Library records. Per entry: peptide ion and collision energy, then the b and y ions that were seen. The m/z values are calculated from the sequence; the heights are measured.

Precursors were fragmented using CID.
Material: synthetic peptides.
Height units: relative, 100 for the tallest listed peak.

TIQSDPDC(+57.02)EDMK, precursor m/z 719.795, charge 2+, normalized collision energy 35
215.139	3 b2
278.153	5 y2
343.198	11 b3
393.180	2 y3
399.144	1 y6++
430.230	3 b4
447.670	8 y7++
505.184	3 y8++
522.223	4 y4
545.257	30 b5
548.700	1 y9++
612.729	100 y10++
642.309	1 b6
669.271	6 y11++
682.253	7 y5
757.336	1 b7
797.280	1 y6
894.333	69 y7
917.367	2 b8
1009.360	17 y8
1046.410	2 b9
1096.392	30 y9
1161.436	3 b10
1224.451	19 y10
1292.477	8 b11

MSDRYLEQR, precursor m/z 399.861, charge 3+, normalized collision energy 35
152.092	1 y2++
175.119	1 y1
216.614	1 y3++
219.080	3 b2
245.608	2 b4++
273.156	2 y4++
303.178	4 y2
327.139	2 b5++
354.687	2 y5++
383.681	15 b6++
432.220	7 y3
448.203	2 b7++
490.208	20 b4
490.251	20 y7++
512.232	1 b8++
533.767	100 y8++
545.304	1 y4
653.271	1 b5
766.355	1 b6

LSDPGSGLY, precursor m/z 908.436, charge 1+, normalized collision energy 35
295.165	1 y2
316.150	1 b3
352.187	1 y3
413.203	1 b4
439.219	1 y4
470.225	2 b5
496.240	1 y5
557.257	9 b6
593.293	88 y6
614.278	11 b7
708.320	22 y7
727.362	100 b8
795.352	1 y8